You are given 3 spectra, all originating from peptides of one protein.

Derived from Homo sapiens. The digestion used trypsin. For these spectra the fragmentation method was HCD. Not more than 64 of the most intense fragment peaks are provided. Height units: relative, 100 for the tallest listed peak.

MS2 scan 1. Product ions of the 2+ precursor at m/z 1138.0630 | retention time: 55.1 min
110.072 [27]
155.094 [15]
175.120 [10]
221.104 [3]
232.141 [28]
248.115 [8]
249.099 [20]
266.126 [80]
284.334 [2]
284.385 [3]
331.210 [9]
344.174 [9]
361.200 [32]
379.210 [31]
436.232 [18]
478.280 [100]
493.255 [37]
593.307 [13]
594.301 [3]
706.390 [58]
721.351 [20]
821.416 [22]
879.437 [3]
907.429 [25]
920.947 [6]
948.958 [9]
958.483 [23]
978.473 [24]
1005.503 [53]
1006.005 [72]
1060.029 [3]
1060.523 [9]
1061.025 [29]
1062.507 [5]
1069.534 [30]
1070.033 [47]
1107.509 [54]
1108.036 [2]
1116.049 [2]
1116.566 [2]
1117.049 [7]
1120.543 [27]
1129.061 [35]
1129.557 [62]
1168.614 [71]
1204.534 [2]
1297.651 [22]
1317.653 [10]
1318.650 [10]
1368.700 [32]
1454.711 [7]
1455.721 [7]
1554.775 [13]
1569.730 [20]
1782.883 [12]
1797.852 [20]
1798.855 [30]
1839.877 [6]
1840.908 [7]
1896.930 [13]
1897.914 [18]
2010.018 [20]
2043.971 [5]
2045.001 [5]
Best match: HQLGGPMWAEPIHDLDFVGR (0.99)
Peaks accounted for:
110.072 [27] <immonium H>
155.094 [15] <unknown>
175.120 [10] <y1>
221.104 [3] <unknown>
232.141 [28] <y2>
248.115 [8] <b2-H2O>
249.099 [20] <b2-NH3>
266.126 [80] <b2>
284.334 [2] <unknown>
284.385 [3] <unknown>
331.210 [9] <y3>
344.174 [9] <unknown>
361.200 [32] <b3-H2O>
379.210 [31] <b3>
436.232 [18] <b4>
478.280 [100] <y4>
493.255 [37] <b5>
593.307 [13] <y5>
594.301 [3] <unknown>
706.390 [58] <y6>
721.351 [20] <b7>
821.416 [22] <y7>
879.437 [3] <a8>
907.429 [25] <b8>
920.947 [6] <unknown>
948.958 [9] <y17++>
958.483 [23] <y8>
978.473 [24] <b9>
1005.503 [53] <y18++>
1006.005 [72] <y18++ isotope>
1060.029 [3] <unknown>
1060.523 [9] <y19-H2O++>
1061.025 [29] <y19-NH3++>
1062.507 [5] <unknown>
1069.534 [30] <y19++>
1070.033 [47] <y19++ isotope>
1107.509 [54] <b10>
1108.036 [2] <unknown>
1116.049 [2] <unknown>
1116.566 [2] <unknown>
1117.049 [7] <unknown>
1120.543 [27] <unknown>
1129.061 [35] <prec-H2O++>
1129.557 [62] <prec-NH3++>
1168.614 [71] <y10>
1204.534 [2] <unknown>
1297.651 [22] <y11>
1317.653 [10] <b12>
1318.650 [10] <b12 isotope>
1368.700 [32] <y12>
1454.711 [7] <b13>
1455.721 [7] <b13 isotope>
1554.775 [13] <y13>
1569.730 [20] <b14>
1782.883 [12] <y15>
1797.852 [20] <b16>
1798.855 [30] <b16 isotope>
1839.877 [6] <y16>
1840.908 [7] <unknown>
1896.930 [13] <y17>
1897.914 [18] <unknown>
2010.018 [20] <y18>
2043.971 [5] <b18>
2045.001 [5] <unknown>

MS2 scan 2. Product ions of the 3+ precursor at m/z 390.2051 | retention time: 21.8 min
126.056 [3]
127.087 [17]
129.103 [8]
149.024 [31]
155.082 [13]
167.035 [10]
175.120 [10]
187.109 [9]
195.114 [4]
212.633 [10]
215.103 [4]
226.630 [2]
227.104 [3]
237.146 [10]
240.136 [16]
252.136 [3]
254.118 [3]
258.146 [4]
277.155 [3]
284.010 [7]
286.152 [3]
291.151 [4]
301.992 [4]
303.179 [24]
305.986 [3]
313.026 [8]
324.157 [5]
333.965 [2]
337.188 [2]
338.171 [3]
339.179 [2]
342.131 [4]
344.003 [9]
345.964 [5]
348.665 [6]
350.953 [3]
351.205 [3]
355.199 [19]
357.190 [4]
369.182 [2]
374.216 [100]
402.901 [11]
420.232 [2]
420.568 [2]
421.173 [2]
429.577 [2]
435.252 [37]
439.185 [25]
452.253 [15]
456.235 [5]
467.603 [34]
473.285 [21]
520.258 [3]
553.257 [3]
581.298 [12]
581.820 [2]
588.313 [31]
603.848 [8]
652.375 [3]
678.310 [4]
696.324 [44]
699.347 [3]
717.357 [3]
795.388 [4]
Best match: KEPPEDVAQR (0.99)
Peaks accounted for:
126.056 [3] <unknown>
127.087 [17] <unknown>
129.103 [8] <unknown>
149.024 [31] <unknown>
155.082 [13] <unknown>
167.035 [10] <unknown>
175.120 [10] <y1>
187.109 [9] <int DV-CO>
195.114 [4] <int PP>
212.633 [10] <unknown>
215.103 [4] <int DV>
226.630 [2] <b4++>
227.104 [3] <int EP>
237.146 [10] <y4++>
240.136 [16] <b2-H2O>
252.136 [3] <unknown>
254.118 [3] <unknown>
258.146 [4] <b2>
277.155 [3] <unknown>
284.010 [7] <unknown>
286.152 [3] <y2-NH3>
291.151 [4] <b5++>
301.992 [4] <unknown>
303.179 [24] <y2>
305.986 [3] <unknown>
313.026 [8] <unknown>
324.157 [5] <int EPP>
333.965 [2] <unknown>
337.188 [2] <b3-H2O>
338.171 [3] <b3-NH3>
339.179 [2] <unknown>
342.131 [4] <int PED>
344.003 [9] <unknown>
345.964 [5] <unknown>
348.665 [6] <b6++>
350.953 [3] <unknown>
351.205 [3] <unknown>
355.199 [19] <b3>
357.190 [4] <y3-NH3>
369.182 [2] <unknown>
374.216 [100] <y3>
402.901 [11] <unknown>
420.232 [2] <unknown>
420.568 [2] <unknown>
421.173 [2] <unknown>
429.577 [2] <unknown>
435.252 [37] <unknown>
439.185 [25] <int PPED>
452.253 [15] <b4>
456.235 [5] <y8++>
467.603 [34] <unknown>
473.285 [21] <y4>
520.258 [3] <unknown>
553.257 [3] <unknown>
581.298 [12] <b5>
581.820 [2] <unknown>
588.313 [31] <y5>
603.848 [8] <unknown>
652.375 [3] <unknown>
678.310 [4] <b6-H2O>
696.324 [44] <b6>
699.347 [3] <y6-H2O>
717.357 [3] <y6>
795.388 [4] <b7>

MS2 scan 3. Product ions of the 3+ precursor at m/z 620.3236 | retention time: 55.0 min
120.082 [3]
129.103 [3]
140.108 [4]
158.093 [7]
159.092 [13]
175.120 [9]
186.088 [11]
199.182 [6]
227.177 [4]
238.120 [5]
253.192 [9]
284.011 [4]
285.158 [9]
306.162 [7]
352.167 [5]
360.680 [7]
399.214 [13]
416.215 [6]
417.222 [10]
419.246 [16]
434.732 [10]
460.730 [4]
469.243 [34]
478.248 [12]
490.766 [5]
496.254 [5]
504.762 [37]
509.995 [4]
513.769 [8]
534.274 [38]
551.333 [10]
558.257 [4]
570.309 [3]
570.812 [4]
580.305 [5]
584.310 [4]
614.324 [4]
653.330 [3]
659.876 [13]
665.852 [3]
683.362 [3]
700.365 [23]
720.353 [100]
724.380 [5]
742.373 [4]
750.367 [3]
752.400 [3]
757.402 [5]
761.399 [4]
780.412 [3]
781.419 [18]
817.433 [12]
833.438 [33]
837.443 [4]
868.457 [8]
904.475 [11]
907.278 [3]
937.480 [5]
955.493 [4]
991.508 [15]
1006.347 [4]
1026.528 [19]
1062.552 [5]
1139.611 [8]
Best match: NAVKTDAPASALWDIMR (0.99)
Peaks accounted for:
120.082 [3] <unknown>
129.103 [3] <unknown>
140.108 [4] <unknown>
158.093 [7] <a2>
159.092 [13] <immonium W>
175.120 [9] <y1>
186.088 [11] <b2>
199.182 [6] <unknown>
227.177 [4] <unknown>
238.120 [5] <unknown>
253.192 [9] <unknown>
284.011 [4] <unknown>
285.158 [9] <b3>
306.162 [7] <y2>
352.167 [5] <y5-NH3++>
360.680 [7] <y5++>
399.214 [13] <b8++>
416.215 [6] <int KTDA>
417.222 [10] <y6++>
419.246 [16] <y3>
434.732 [10] <b9++>
460.730 [4] <unknown>
469.243 [34] <b10-H2O++>
478.248 [12] <b10++>
490.766 [5] <unknown>
496.254 [5] <y8++>
504.762 [37] <b11-H2O++>
509.995 [4] <unknown>
513.769 [8] <b11++>
534.274 [38] <y4>
551.333 [10] <unknown>
558.257 [4] <unknown>
570.309 [3] <b12++>
570.812 [4] <b12++ isotope>
580.305 [5] <y10++>
584.310 [4] <unknown>
614.324 [4] <prec-H2O+++>
653.330 [3] <unknown>
659.876 [13] <unknown>
665.852 [3] <unknown>
683.362 [3] <unknown>
700.365 [23] <b7>
720.353 [100] <y5>
724.380 [5] <unknown>
742.373 [4] <unknown>
750.367 [3] <unknown>
752.400 [3] <unknown>
757.402 [5] <unknown>
761.399 [4] <unknown>
780.412 [3] <unknown>
781.419 [18] <unknown>
817.433 [12] <unknown>
833.438 [33] <y6>
837.443 [4] <y15++>
868.457 [8] <b9>
904.475 [11] <y7>
907.278 [3] <unknown>
937.480 [5] <b10-H2O>
955.493 [4] <b10>
991.508 [15] <y8>
1006.347 [4] <unknown>
1026.528 [19] <b11>
1062.552 [5] <y9>
1139.611 [8] <b12>

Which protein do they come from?
tRNA (guanine(26)-N(2))-dimethyltransferase (TRMT1, Q9NXH9).

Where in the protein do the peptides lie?
HQLGGPMWAEPIHDLDFVGR (391-410), NAVKTDAPASALWDIMR (484-500), KEPPEDVAQR (588-597).

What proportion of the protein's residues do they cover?
Of the 659 residues in the protein, the peptides cover 47, or 7%.